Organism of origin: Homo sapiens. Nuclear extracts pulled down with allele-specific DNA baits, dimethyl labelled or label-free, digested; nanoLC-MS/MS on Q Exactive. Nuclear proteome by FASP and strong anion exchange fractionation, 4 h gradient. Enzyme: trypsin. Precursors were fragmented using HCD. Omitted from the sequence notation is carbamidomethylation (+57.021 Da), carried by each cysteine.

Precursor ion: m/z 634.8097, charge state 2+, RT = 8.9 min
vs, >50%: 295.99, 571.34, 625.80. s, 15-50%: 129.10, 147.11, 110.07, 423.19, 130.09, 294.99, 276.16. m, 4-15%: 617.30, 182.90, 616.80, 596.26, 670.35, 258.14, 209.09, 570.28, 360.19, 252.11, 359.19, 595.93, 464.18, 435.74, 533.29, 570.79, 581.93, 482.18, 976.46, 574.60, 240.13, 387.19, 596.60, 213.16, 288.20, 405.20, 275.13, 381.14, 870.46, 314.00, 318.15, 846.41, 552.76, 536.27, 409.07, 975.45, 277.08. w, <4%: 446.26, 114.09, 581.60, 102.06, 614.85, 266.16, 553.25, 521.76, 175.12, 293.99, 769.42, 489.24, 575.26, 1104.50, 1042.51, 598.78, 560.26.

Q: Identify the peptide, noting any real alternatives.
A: EPGDTVHKEEK
ID confidence: 99%

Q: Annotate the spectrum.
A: 102.06 [a1] | 110.07 [imm H] | 129.10 [y1-H2O] | 130.09 [y1-NH3] | 147.11 [y1] | 209.09 [b2-H2O] | 258.14 [y2-H2O] | 276.16 [y2] | 381.14 [b4-H2O] | 387.19 [y3-H2O] | 405.20 [y3] | 435.74 [y7 2+] | 482.18 [b5-H2O] | 521.76 [y9 2+] | 533.29 [y4] | 552.76 [b10-H2O 2+] | 553.25 [b10-NH3 2+] | 570.28 [y10 2+] | 625.80 [p-H2O 2+] | 670.35 [y5] | 769.42 [y6] | 846.41 [b8-H2O] | 870.46 [y7] | 975.45 [b9-H2O] | 1042.51 [y9] | 1104.50 [b10-H2O]

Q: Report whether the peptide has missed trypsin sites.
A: The enzyme failed to cut after K8, giving a count of 1.

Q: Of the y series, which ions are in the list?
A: y1, y2, y3, y4, y5, y6, y7, y9 and y10.

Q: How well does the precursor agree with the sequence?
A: Against the calculated m/z of 634.8095, the error is +0.3 ppm.